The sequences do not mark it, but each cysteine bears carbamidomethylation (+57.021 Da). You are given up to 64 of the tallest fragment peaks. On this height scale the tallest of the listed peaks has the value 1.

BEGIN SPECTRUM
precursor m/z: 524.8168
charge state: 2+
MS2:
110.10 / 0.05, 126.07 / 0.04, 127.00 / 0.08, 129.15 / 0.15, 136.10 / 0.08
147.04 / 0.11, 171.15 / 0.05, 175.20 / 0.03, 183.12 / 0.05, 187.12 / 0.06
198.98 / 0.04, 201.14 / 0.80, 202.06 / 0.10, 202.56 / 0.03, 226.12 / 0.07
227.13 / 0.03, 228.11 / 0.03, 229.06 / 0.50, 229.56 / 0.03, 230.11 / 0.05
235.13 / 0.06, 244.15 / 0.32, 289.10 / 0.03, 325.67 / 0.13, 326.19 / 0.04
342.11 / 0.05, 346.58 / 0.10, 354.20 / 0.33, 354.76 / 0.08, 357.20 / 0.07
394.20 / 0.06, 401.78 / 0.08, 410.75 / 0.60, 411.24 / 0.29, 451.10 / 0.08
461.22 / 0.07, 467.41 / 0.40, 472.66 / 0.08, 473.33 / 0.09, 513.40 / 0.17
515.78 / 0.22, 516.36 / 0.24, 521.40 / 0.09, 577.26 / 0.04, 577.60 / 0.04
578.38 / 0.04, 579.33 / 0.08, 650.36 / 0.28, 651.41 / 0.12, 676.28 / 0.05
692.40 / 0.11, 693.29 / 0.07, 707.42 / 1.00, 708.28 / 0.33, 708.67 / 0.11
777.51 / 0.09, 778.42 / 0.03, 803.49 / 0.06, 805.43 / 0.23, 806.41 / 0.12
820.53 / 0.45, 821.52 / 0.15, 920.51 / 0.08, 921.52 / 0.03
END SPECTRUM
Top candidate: DLLGHRLPK, near certain
PTMs: none; Precursor error: +0.1 ppm; Matched intensity: 71%; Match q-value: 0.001; Observed mass: 1047.619 Da
Explained peaks: 110.10 imm(H), 129.15 y1-H2O, 147.04 y1, 201.14 a2, 226.12 y2-H2O, 229.06 b2, 244.15 y2, 325.67 y5(2+), 342.11 b3, 354.20 y6(2+), 357.20 y3, 410.75 y7(2+), 467.41 y8(2+), 513.40 y4, 515.78 precursor-H2O(2+), 650.36 y5, 651.41 y5 iso1, 692.40 b6, 707.42 y6, 708.28 y6 iso1, 803.49 y7-NH3, 805.43 b7, 806.41 b7 iso1, 820.53 y7, 821.52 y7 iso1

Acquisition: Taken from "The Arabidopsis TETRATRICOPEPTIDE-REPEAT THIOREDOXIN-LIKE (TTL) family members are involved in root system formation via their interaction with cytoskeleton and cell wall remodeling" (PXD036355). Origin (species): Arabidopsis thaliana. Sample conditions: material: seedlings (2-week-old); extract: anti-GFP immunoprecipitate. The protein sample was treated with trypsin for digestion. These spectra were measured on Orbitrap Fusion. Expect fragment mass errors of up to 0.5 m/z.